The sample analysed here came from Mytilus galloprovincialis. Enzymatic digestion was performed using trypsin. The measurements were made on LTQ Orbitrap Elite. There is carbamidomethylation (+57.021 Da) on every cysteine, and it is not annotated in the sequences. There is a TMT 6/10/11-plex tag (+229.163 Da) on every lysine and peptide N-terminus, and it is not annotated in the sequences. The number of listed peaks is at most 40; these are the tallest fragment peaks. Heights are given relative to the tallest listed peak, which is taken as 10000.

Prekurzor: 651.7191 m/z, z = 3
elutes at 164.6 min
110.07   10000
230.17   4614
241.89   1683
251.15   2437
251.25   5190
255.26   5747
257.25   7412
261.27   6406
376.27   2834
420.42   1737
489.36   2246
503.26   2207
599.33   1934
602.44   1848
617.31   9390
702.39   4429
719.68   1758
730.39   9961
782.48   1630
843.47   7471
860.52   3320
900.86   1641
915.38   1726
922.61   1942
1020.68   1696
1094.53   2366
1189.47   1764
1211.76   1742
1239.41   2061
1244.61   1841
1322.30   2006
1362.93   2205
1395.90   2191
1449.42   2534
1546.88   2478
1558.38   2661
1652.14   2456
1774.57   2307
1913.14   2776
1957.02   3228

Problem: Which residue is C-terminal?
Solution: Residue: lysine (K).

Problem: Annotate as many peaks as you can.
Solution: H immonium 110.07, b5 730.39, b4 617.31, b6 843.47, whole tag 230.17, a5 702.39, y5 860.52, y1 376.27, y2 489.36, b3 503.26, y3 602.44

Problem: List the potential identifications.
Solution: ASDNIIHIEELLK, high

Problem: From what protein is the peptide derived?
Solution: Conserved oligomeric Golgi complex subunit 7 (MGAL_10B034317, A0A8B6DQN1), residues 713 to 725.